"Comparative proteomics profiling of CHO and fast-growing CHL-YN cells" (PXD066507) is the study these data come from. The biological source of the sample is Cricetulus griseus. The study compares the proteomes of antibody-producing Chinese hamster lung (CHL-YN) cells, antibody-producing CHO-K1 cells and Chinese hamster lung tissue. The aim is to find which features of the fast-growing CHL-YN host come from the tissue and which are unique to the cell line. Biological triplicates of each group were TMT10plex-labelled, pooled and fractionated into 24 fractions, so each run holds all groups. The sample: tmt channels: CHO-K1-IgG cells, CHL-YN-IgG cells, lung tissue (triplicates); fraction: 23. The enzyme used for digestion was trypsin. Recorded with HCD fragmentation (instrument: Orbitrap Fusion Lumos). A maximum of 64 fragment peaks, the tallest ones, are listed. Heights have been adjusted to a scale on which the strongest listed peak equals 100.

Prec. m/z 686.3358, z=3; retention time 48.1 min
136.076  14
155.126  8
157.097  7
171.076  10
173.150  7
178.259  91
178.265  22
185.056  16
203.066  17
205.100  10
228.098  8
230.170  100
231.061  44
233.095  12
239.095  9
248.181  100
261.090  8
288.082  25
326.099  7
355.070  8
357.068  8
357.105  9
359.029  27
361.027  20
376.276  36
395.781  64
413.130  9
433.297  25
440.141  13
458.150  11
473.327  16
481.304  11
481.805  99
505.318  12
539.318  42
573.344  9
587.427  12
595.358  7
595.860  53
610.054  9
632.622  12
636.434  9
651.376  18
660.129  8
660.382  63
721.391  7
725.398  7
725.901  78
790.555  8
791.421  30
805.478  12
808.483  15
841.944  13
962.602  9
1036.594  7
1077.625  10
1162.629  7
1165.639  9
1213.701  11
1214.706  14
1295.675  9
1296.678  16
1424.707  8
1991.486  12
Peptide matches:
1. DDGSTMMEIDGDK[TMT6plex]GK[TMT6plex]	very high, 99%
Error: -0.1 ppm
Explained intensity: 56%
Cleavages seen: 12 of 14
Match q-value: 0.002
Residues the ladder does not order: G11-D12
Ion assignments:
* 203.066 = a2
* 205.100 = TM-CO internal
* 230.170 = intact tag
* 231.061 = b2
* 233.095 = TM internal
* 261.090 = ME internal
* 288.082 = b3
* 357.105 = b4-H2O
* 376.276 = y1
* 395.781 = y3++
* 433.297 = y2
* 458.150 = b5-H2O
* 481.805 = y5++
* 539.318 = y6++
* 595.860 = y7++
* 651.376 = y8-H2O++
* 660.382 = y8++
* 725.901 = y9++
* 790.555 = y3
* 791.421 = y10++
* 841.944 = y11++
* 962.602 = y5
* 1077.625 = y6